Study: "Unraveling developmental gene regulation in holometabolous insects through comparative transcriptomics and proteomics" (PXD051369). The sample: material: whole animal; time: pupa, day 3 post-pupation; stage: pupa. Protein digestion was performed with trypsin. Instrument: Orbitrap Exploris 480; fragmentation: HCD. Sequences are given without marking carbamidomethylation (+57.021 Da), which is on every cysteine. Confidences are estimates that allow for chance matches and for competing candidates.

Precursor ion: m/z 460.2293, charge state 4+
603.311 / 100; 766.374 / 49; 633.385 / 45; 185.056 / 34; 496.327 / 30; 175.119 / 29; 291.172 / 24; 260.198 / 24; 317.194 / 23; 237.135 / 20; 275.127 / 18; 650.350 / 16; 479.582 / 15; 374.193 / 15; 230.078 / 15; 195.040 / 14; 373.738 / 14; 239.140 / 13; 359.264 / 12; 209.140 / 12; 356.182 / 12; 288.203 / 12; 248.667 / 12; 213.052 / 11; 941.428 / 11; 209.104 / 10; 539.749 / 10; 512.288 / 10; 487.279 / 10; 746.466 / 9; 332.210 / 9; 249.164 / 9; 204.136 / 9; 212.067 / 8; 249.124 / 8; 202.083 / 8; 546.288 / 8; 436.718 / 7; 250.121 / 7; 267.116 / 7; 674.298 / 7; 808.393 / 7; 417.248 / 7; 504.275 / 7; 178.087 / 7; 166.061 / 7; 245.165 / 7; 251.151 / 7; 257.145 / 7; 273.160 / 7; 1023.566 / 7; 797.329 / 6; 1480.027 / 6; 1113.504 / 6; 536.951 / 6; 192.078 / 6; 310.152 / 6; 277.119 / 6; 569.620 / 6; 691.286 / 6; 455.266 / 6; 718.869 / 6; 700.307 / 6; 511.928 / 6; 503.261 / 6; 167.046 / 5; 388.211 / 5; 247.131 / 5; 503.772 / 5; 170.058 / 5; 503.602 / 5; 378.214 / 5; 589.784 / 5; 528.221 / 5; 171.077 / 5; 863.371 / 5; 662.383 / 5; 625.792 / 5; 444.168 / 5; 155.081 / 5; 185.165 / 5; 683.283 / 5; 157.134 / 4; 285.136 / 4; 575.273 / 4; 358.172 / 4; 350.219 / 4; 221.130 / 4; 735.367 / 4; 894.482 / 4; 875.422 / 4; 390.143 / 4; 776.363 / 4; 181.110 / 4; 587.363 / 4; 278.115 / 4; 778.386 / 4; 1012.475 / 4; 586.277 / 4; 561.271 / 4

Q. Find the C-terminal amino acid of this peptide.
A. K, that is, lysine.

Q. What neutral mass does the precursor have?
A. 1836.888 Da = 4 × (m/z − 1.00728).

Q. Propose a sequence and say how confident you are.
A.
1. DNTAHFENYIHHVLK	firm

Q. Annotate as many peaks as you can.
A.
ion	m/z
a2	202.083
b2-H2O	212.067
b2-NH3	213.052
b2	230.078
y4++	248.667
y2	260.198
internal TAH	310.152
y5++	317.194
internal HVL	350.219
y3	359.264
y6++	373.738
internal HHV	374.193
internal IHH	388.211
y7++	455.266
y11+++	479.582
internal IHHV	487.279
y4	496.327
y12+++	503.261
y8-NH3++	503.772
y8++	512.288
internal HFEN	528.221
y13+++	536.951
y5	633.385
y10++	650.350
y11++	718.869
y6	746.466
b7-H2O	797.329
y8	1023.566

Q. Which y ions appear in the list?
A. y2, y3, y4, y5, y6, y7, y8, y10, y11, y12 and y13.

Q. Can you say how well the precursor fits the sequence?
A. m/z calculated: 460.2300. Resulting error: -1.4 ppm.